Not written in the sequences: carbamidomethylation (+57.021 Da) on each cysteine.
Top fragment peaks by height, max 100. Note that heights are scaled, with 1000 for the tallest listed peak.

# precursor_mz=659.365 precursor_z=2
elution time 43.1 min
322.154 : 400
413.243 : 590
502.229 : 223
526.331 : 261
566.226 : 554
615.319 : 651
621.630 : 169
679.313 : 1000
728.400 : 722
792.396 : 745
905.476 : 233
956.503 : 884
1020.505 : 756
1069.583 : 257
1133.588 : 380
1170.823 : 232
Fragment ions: y2 at 322.154, b4 at 413.243, y4-CH4SO at 502.229, b5 at 526.331, y4 at 566.226, y10-NH3²⁺ at 615.319, y5 at 679.313, y6-CH4SO at 728.400, y6 at 792.396, y7 at 905.476, y8-CH4SO at 956.503, y8 at 1020.505, y9 at 1133.588
Suggested sequence: ALLDLLLEDM[+15.9949]R
Confidence: 99%
PTMs: oxidation on M10; Formula: C57H100N14O19S; Bond coverage: 7 of 10; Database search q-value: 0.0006; Order taken from the database: A1-L2, E8-D9, M10-R11

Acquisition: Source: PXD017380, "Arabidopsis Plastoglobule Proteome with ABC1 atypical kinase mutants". Sampled organism(s): Arabidopsis thaliana. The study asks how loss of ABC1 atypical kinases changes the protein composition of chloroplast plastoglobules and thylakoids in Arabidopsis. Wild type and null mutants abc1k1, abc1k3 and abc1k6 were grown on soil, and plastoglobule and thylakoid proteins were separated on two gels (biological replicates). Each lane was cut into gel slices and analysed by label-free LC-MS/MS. Sample details: strain: Col-0; time: 2.5 weeks growth; medium: soil, 16 hour photoperiod. Digest: trypsin. MS used: Q Exactive.